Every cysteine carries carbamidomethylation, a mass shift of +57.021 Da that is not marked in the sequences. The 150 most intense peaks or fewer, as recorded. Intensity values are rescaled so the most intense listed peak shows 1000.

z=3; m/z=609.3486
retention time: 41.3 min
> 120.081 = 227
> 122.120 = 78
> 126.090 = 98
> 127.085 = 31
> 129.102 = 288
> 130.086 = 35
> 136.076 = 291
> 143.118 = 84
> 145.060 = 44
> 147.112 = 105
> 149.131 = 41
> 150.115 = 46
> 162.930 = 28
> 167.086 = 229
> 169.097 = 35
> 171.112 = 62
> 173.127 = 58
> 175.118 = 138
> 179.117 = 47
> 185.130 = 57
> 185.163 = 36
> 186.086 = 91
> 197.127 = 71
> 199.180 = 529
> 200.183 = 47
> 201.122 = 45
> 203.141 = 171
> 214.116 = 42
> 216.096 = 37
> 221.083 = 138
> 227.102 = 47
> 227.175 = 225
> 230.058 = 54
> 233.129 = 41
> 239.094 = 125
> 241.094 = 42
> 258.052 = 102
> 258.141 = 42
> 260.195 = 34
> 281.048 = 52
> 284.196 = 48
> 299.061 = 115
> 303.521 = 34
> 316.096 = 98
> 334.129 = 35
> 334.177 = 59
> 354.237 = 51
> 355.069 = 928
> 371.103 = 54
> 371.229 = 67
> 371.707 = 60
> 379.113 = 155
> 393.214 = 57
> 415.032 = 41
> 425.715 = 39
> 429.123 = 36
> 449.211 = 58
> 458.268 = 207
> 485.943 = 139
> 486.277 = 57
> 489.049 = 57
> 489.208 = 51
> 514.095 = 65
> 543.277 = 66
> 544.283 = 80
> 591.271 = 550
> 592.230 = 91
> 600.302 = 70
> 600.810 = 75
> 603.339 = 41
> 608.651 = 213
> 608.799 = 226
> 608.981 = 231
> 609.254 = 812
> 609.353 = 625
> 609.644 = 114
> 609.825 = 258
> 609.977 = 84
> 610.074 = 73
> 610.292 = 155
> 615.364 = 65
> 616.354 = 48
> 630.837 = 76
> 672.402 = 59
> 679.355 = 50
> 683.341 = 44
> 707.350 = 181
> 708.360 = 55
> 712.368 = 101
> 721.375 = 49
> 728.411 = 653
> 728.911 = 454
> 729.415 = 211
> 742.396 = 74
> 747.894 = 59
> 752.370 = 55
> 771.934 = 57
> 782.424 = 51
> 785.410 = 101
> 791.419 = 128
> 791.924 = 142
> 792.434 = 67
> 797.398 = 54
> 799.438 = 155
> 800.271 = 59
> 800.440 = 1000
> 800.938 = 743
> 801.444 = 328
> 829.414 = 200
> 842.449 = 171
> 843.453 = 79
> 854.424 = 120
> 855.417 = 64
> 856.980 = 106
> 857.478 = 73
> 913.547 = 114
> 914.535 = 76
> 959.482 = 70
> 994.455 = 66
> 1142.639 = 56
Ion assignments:
ion	m/z
y1+	175.118
y4+	458.268
y6+	672.402
y8+	913.547
y11++	615.364
y13++	728.411
y14++	771.934
y15++	800.440
y16++	856.980
b2+	227.175
b3+	284.196
b4+	371.229
b8+	785.410
y15-NH3++	791.924
a2+	199.180
parent+++	609.353
internal PESTK	543.277
a2+ isotope	200.183
y13++ isotope	728.911
y13++ 2nd isotope	729.415
y15++ isotope	800.938
y15++ 2nd isotope	801.444
y16++ isotope	857.478
First choice: LLGSPESTKLQTLPVSR
Match confidence: 0.99
PTMs: none; Elemental formula: C80H140N22O26; Monoisotopic mass: 1825.0309 Da; Error: -3.8 ppm; Intensity explained: 37%; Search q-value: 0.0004; Protein match: Man(5)GlcNAc(2)-PP-dolichol translocation protein RFT1 (RFT1, Q96AA3); Position in protein: 204-220; Taxon: Homo sapiens; Neutral mass: 1825.024 Da; Residues whose order the peaks leave open: P5-E6, S7-T8, L10-Q11, T12-L13, P14-S16

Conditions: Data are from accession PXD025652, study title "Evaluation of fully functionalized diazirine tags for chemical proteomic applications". In terms of species, the sample is from Homo sapiens. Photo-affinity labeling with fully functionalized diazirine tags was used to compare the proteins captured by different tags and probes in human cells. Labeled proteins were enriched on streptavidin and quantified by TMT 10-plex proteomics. Proteins were subjected to digestion with trypsin. These are HCD spectra acquired on Orbitrap Fusion Lumos.